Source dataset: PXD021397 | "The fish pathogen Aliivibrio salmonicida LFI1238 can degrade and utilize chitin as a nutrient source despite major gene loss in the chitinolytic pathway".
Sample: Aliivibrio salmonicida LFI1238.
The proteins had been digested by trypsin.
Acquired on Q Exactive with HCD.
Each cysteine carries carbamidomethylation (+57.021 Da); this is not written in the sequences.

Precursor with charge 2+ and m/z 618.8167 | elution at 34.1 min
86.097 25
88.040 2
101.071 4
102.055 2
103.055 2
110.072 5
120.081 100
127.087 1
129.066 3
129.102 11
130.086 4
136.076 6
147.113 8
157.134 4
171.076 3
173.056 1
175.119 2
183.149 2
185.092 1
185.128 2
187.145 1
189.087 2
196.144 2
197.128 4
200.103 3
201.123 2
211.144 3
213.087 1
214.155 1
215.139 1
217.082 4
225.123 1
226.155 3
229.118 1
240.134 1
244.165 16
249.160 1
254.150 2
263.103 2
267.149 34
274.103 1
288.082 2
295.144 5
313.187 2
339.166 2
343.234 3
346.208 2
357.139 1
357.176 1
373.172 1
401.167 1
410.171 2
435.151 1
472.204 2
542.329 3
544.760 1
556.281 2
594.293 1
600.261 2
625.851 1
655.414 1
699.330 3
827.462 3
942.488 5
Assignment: FFDGDIAQVPK
ID confidence: 99%
PTMs: none
Molecular formula: C58H85N13O17
Calculated monoisotopic mass: 1235.6186 Da
Mass error: +0.2 ppm
Matched intensity: 79%
Bonds covered: 7 of 10
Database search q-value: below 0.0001
Protein match: Glucosamine-6-phosphate deaminase (nagB, B6EN78)
Position in protein: 173-183
Explained peaks: 120.081 = immonium F; 267.149 = a2; 86.097 = immonium L/I; 244.165 = y2; 129.102 = y1-H2O; 147.113 = y1; 942.488 = y9; 295.144 = b2; 130.086 = y1-NH3; 157.134 = int. IA-CO; 101.071 = immonium Q; 197.128 = int. VP; 343.234 = y3; 542.329 = y5; 226.155 = y2-H2O; 827.462 = y8; 200.103 = int. AQ; 288.082 = int. DGD; 88.040 = immonium D; 263.103 = int. FD; 313.187 = int. IAQ; 185.128 = int. IA; 410.171 = b3; 201.123 = int. DI-CO; 655.414 = y6; 401.167 = int. DGDI; 229.118 = int. DI; 357.176 = int. GDIA; 435.151 = int. FDGD; 173.056 = int. DG